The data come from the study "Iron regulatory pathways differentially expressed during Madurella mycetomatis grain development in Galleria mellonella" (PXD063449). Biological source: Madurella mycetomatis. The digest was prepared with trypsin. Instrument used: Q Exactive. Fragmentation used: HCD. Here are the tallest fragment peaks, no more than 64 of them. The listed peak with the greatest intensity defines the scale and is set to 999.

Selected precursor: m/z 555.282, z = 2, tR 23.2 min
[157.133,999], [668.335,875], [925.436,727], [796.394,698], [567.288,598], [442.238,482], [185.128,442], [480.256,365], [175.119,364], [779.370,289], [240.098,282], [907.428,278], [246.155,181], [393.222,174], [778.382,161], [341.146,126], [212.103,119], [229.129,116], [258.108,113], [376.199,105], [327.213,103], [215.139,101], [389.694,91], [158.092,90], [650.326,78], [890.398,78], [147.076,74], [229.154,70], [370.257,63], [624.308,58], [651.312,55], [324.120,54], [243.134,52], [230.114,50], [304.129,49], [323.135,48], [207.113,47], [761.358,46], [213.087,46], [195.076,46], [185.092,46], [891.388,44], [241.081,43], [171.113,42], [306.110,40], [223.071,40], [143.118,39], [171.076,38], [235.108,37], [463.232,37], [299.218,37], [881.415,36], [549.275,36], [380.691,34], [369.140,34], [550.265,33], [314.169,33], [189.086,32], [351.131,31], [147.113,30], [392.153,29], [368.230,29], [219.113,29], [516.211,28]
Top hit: ALEQTSSFAR [very strong]
PTMs: none | Molecular formula: C47H76N14O17 | Calculated mass: 1108.5513 Da | Explained intensity: 80% | Bond coverage: 8 of 9 | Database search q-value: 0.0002 | From protein: Citrate synthase (MMYC01_206913, A0A175VXP6) | Location: 182-191 | Precursor neutral mass: 1108.549 Da | Termini: one end was not made by the enzyme | Order taken from the database: A1-L2
What each peak is: 175.119 (y1) | 246.155 (y2) | 393.222 (y3) | 480.256 (y4) | 567.288 (y5) | 668.335 (y6) | 796.394 (y7) | 925.436 (y8) | 185.128 (b2) | 314.169 (b3) | 158.092 (y1-NH3) | 229.129 (y2-NH3) | 376.199 (y3-NH3) | 463.232 (y4-NH3) | 549.275 (y5-H2O) | 550.265 (y5-NH3) | 650.326 (y6-H2O) | 651.312 (y6-NH3) | 778.382 (y7-H2O) | 779.370 (y7-NH3) | 389.694 (y7-H2O++) | 907.428 (y8-H2O) | 157.133 (a2) | 171.076 (internal TS-H2O) | 189.086 (internal TS) | 207.113 (internal SF-CO) | 212.103 (internal QT-H2O) | 215.139 (internal LE-CO) | 219.113 (internal FA) | 230.114 (internal QT) | 235.108 (internal SF) | 240.098 (internal EQ-H2O) | 243.134 (internal LE) | 258.108 (internal EQ)